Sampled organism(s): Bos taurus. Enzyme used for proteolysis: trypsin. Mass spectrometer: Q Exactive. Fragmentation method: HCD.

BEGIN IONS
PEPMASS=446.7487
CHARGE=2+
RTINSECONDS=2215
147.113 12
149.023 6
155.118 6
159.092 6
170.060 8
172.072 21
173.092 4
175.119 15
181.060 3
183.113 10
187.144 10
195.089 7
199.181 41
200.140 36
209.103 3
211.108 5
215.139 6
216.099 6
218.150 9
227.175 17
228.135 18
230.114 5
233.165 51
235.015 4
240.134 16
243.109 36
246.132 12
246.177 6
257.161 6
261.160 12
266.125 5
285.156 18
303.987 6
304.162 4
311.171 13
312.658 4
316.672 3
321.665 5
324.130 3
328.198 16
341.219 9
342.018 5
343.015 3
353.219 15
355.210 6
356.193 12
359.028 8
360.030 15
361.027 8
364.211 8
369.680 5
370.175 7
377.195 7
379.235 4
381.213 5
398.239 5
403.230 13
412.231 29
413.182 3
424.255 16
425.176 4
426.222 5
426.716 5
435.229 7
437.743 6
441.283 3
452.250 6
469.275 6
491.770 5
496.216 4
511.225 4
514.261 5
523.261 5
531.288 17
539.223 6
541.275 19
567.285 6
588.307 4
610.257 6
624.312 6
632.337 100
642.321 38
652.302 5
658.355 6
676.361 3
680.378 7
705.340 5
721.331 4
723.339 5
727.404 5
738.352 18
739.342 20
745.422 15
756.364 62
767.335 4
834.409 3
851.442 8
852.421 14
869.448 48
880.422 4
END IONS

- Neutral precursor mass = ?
  The m/z less the proton mass (1.00728), all multiplied by 2, is 891.483 Da.

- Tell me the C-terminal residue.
  Arginine [R].

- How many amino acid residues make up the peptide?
  7 residues.

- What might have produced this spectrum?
  FLTQVER
P(correct): 99%

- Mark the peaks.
  m/z 175.119: y1+
m/z 233.165: a2+
m/z 261.160: b2+
m/z 304.162: y2+
m/z 316.672: y5++
m/z 364.211: y6-H2O++
m/z 403.230: y3+
m/z 437.743: parent-H2O++
m/z 514.261: y4-NH3+
m/z 531.288: y4+
m/z 632.337: y5+
m/z 727.404: y6-H2O+
m/z 745.422: y6+
Further peaks fit a co-eluting peptide: AGNILLNTEGHAK (3+), giving y1+ 147.113, y2+ 218.150, b3+ 243.109, y3+ 355.210, b4+ 356.193, y4+ 412.231, b5+ 469.275, y5+ 541.275, y6+ 642.321, y7+ 756.364, y8+ 869.448